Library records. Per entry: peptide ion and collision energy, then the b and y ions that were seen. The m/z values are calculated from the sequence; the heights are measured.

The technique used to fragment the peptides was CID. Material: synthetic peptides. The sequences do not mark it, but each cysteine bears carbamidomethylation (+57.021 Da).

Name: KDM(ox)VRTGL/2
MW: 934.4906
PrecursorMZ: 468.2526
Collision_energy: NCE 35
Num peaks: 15
189.123 3 y2
244.129 8 b2
290.171 4 y3
323.671 3 b5^2
346.692 1 y6^2
374.195 5 b6^2
391.165 4 b3
402.705 9 b7^2
404.205 3 y7^2
446.272 22 y4
490.233 2 b4
545.341 16 y5
646.334 5 b5
692.376 37 y6
807.403 100 y7

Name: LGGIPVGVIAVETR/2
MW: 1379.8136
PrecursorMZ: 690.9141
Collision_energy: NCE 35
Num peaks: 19
228.134 10 b3
276.167 5 y2
341.218 19 b4
405.209 5 y3
438.271 1 b5
504.278 5 y4
520.809 66 y10^2
537.340 7 b6
575.315 10 y5
577.351 2 y11^2
594.361 2 b7
787.467 4 y7
806.513 4 b9
844.489 19 y8
877.551 3 b10
943.557 3 y9
976.619 4 b11
1040.610 100 y10
1105.662 2 b12

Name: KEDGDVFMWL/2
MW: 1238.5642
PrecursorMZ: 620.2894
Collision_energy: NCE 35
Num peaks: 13
318.181 39 y2
373.172 2 b3
449.222 12 y3
461.702 7 b8^2
545.220 18 b5
554.742 100 b9^2
596.290 19 y4
644.289 29 b6
695.359 3 y5
791.357 24 b7
922.398 100 b8
982.434 1 y8
1108.477 24 b9

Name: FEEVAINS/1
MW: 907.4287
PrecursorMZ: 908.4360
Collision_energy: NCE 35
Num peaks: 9
277.118 2 b2
404.214 3 y4
406.161 6 b3
503.282 3 y5
505.229 8 b4
576.266 30 b5
632.325 2 y6
689.350 100 b6
803.393 40 b7

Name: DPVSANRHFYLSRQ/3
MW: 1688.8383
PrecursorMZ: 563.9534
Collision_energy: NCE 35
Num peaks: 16
312.155 5 b3
390.210 5 y3
439.217 12 b8^2
475.746 2 y7^2
503.294 15 y4
512.752 10 b9^2
594.283 7 b10^2
610.818 7 y9^2
646.336 17 y10^2
666.357 27 y5
689.852 100 y11^2
739.387 24 y12^2
740.369 32 b7
772.392 5 b13^2
813.425 10 y6
877.427 7 b8

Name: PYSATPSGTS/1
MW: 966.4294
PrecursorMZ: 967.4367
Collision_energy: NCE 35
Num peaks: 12
348.155 6 b3
419.193 4 b4
448.204 100 y5
520.240 41 b5
549.251 26 y6
617.293 4 b6
620.289 5 y7
704.325 5 b7
707.321 8 y8
761.346 7 b8
862.394 19 b9
870.384 3 y9